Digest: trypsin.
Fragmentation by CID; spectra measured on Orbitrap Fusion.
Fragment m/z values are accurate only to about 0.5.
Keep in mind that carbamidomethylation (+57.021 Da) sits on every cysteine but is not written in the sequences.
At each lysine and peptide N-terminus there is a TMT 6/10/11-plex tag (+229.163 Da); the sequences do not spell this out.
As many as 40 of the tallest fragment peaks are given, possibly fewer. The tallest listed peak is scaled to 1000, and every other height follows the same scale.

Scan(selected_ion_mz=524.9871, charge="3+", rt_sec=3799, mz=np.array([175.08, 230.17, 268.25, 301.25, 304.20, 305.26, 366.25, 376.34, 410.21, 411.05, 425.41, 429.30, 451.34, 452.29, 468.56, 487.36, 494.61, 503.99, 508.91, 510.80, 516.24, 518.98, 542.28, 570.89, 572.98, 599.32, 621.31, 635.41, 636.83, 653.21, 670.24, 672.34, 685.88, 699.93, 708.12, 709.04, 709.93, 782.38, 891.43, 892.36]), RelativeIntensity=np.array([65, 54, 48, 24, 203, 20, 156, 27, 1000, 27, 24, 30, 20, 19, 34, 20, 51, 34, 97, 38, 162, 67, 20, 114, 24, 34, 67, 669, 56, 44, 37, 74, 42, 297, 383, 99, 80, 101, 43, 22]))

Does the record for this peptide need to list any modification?
None to report.

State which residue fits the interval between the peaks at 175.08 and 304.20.
The distance between the peaks is 129.12, which fits the residue mass of glutamate (E), 129.04.

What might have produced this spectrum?
AQLGALKEER
Match confidence: near certain
Other candidates: nothing close

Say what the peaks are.
y1 (175.08), b1 (301.25), y2 (304.20), b2 (429.30), y7²⁺ (516.24), b3 (542.28), b7²⁺ (570.89), y8²⁺ (572.98), b4 (599.32), b8²⁺ (635.41), y9²⁺ (636.83), b5 (670.24), b9²⁺ (699.93)